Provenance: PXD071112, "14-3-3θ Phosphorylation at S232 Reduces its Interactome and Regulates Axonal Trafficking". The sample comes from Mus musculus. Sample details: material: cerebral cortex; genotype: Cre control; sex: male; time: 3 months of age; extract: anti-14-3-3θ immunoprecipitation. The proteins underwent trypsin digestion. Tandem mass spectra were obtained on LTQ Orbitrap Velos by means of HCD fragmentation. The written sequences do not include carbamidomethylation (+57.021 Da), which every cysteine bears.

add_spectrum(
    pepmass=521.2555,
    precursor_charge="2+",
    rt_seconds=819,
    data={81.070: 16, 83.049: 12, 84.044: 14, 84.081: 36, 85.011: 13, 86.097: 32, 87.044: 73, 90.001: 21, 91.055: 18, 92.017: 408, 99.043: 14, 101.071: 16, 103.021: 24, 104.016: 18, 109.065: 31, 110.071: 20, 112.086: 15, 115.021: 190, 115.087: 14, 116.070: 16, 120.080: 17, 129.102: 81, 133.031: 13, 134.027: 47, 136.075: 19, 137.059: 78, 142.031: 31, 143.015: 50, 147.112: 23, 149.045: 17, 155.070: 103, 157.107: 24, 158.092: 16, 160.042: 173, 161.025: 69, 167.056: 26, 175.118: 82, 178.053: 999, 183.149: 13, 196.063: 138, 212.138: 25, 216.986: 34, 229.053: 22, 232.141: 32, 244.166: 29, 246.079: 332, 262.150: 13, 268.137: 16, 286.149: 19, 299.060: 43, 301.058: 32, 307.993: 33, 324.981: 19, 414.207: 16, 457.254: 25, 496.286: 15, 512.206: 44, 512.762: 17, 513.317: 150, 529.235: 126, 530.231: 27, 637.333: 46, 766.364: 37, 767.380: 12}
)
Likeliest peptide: M(+15.99)KEYLEGR
Confidence: good, 90%
Modifications: oxidation on M1
Monoisotopic mass: 1040.4961 Da
Mass error: +0.4 ppm
Bonds covered: 4 of 7
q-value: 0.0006
Neutral mass: 1040.496 Da
Identified fragments: 84.044 (E-H2O immonium) | 84.081 (K-NH3 immonium) | 86.097 (L/I immonium) | 112.086 (R-NH3 immonium) | 136.075 (Y immonium) | 157.107 (y1-H2O) | 158.092 (y1-NH3) | 175.118 (y1) | 212.138 (b2-CH4SO) | 232.141 (y2) | 457.254 (y4-NH3) | 512.762 (precursor-NH3(2+)) | 637.333 (y5) | 766.364 (y6) | 767.380 (y6 isotope)